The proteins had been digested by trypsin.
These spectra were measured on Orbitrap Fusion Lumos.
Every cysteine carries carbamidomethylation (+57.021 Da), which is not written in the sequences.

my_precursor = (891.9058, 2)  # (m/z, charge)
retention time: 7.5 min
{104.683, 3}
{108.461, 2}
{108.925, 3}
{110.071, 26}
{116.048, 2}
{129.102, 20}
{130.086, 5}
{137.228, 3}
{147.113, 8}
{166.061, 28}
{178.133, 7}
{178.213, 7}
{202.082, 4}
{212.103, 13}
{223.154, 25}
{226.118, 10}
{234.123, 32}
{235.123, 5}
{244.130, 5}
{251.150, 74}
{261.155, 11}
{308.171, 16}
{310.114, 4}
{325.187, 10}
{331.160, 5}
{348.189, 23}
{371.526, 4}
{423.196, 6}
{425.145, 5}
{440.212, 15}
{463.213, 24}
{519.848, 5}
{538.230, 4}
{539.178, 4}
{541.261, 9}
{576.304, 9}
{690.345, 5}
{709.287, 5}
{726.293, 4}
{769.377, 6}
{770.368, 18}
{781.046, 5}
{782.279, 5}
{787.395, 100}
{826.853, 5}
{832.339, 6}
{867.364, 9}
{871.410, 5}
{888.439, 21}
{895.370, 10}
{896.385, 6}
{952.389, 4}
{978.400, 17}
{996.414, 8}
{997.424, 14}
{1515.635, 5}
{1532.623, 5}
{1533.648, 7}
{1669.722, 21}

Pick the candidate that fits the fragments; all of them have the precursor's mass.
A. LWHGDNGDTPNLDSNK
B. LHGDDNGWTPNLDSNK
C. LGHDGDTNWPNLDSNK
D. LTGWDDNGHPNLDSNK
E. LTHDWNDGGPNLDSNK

Candidate B: LHGDDNGWTPNLDSNK.

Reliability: 99%
Peak identities: y1 (147.113), y2 (261.155), y3 (348.189), y4 (463.213), y5 (576.304), y6 (690.345), y7 (787.395), y8 (888.439), y15 (1669.722), b2 (251.150), b3 (308.171), b4 (423.196), b5 (538.230), b7 (709.287), b8 (895.370), b9 (996.414), y1-H2O (129.102), y1-NH3 (130.086), y2-NH3 (244.130), y3-NH3 (331.160), y7-H2O (769.377), y7-NH3 (770.368), y8-NH3 (871.410), y14-NH3 (1515.635), y15-NH3²⁺ (826.853), b9-H2O (978.400), a2 (223.154), internal SN (202.082), internal PN (212.103), internal HGD (310.114), internal PNL (325.187), internal PNLD (440.212), immonium H (110.071)